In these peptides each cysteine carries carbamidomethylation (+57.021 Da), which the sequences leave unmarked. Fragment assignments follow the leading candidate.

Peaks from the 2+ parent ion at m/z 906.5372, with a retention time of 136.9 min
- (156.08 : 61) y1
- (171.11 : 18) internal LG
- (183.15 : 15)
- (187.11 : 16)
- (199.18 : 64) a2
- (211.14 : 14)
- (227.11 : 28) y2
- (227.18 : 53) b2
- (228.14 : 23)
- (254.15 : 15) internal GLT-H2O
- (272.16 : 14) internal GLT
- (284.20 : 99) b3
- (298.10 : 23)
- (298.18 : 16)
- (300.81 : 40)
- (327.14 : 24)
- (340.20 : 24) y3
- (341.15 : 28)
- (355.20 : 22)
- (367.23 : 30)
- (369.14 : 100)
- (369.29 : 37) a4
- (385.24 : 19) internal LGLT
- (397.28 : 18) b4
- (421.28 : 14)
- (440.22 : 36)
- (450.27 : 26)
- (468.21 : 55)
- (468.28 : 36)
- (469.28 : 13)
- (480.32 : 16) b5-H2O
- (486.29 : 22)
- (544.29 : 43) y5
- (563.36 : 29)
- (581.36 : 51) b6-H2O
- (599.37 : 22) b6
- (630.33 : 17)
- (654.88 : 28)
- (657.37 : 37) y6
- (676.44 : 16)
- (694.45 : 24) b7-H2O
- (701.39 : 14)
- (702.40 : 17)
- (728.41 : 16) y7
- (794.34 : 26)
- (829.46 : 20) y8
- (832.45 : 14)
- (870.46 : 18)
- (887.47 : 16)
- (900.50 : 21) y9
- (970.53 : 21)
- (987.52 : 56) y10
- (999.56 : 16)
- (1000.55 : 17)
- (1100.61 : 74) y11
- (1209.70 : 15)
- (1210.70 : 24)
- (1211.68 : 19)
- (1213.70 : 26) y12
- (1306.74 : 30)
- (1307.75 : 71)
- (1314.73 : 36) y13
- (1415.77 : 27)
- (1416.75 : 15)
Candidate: LLGLTTILSATALGFLAH 99%
Formula: C85H142N20O23
Error: +2.3 ppm
Share of listed intensity explained: 47%
Bonds covered: 15 of 17
Source protein: Amine oxidase [flavin-containing] B (Maob, P19643)
Residues: 495-512
Measured neutral mass: 1811.060 Da
Residues whose order the peaks leave open: G14-F15

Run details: Source organism: Rattus norvegicus. Digestion was done with trypsin. Fragmentation by HCD; spectra measured on Q Exactive.